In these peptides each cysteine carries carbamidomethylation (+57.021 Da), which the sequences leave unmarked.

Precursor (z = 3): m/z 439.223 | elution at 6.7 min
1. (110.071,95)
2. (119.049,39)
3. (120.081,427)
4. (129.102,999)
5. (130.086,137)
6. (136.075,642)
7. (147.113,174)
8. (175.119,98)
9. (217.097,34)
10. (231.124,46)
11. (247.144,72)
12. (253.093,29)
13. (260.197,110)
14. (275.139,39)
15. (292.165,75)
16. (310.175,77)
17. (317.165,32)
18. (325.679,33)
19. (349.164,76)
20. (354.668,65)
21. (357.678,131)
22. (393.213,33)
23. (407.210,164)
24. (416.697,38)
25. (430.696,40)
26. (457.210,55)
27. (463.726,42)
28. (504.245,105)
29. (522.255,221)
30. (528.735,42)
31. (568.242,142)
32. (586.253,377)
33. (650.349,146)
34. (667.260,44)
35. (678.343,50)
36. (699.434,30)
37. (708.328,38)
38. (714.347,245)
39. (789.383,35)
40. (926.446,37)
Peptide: FNKHYNHDLK
Chance of being right: 90%
PTMs: none | Elemental formula: C60H86N18O16 | Theoretical neutral mass: 1314.6469 Da | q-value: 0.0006 | Protein: Fibroleukin (FGL2, Q14314) | Residues: 345-354 | Stretches of unproven order: F1-K3, Y5-D8
Peak assignments:
129.102  y1-H2O
136.075  imm Y
120.081  imm F
147.113  y1
130.086  y1-NH3
260.197  y2
110.071  imm H
528.735  b8²⁺
463.726  y7²⁺
926.446  y7
789.383  y6

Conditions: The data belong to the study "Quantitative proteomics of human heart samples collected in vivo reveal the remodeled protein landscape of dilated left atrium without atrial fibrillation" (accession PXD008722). Sampled organism(s): Homo sapiens. Experimental condition: material: right atrium biopsy; clinical group: mitral valve regurgitation; fraction: 7. The enzyme used for digestion was trypsin. Mass spectrometer Q Exactive, fragmentation HCD.